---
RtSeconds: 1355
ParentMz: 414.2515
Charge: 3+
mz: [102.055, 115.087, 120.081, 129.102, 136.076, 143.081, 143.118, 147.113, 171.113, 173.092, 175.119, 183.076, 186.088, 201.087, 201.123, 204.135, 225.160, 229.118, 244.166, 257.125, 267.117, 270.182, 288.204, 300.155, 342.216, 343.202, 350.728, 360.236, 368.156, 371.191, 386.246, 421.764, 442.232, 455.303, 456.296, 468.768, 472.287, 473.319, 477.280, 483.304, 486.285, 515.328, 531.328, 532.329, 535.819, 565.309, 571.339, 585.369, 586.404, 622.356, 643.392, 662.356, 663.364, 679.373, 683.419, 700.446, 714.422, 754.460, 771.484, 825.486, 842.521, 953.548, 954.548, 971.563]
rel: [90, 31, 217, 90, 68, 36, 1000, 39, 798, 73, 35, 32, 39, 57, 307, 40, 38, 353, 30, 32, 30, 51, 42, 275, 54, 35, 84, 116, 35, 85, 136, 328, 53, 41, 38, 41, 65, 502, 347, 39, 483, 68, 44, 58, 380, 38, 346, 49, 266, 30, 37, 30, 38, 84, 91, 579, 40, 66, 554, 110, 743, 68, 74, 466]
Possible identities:
- VAVEAANILRGK (0.99)
Monoisotopic mass: 1239.7299 Da; Precursor mass error: +2.2 ppm; Protein: Large ribosomal subunit protein uL13 (rplM, B2URH4); Species: Akkermansia muciniphila; Precursor neutral mass: 1239.733 Da; Order taken from the database: none
Annotation: E immonium = 102.055; internal-AA-CO = 115.087; y1-H2O = 129.102; internal-AA = 143.081; a2 = 143.118; y1 = 147.113; b2 = 171.113; internal-EA-CO = 173.092; internal-EA-H2O = 183.076; internal-AN = 186.088; internal-EA = 201.087; internal-VE-CO = 201.123; y2 = 204.135; internal-VE = 229.118; internal-AAN = 257.125; b3 = 270.182; internal-AVE = 300.155; y6-NH3^2+ = 342.216; y6^2+ = 350.728; y3 = 360.236; internal-AVEA = 371.191; y7^2+ = 386.246; y8^2+ = 421.764; y4-NH3 = 456.296; y4 = 473.319; y9-H2O^2+ = 477.280; y9^2+ = 486.285; y10^2+ = 535.819; y11^2+ = 571.339; y5 = 586.404; y6-NH3 = 683.419; y6 = 700.446; y7-NH3 = 754.460; y7 = 771.484; y8 = 842.521; y9-H2O = 953.548; y9-H2O isotope = 954.548; y9 = 971.563

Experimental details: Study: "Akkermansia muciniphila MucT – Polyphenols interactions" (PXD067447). Derived from Akkermansia muciniphila ATCC BAA-835. Recorded for this sample: strain: MucT (ATCC BAA-835); material: cells; medium: basal medium; treatment: vehicle control; time: 21 h. The peptides result from digestion with trypsin. Run on Orbitrap Exploris 480, fragmented with HCD.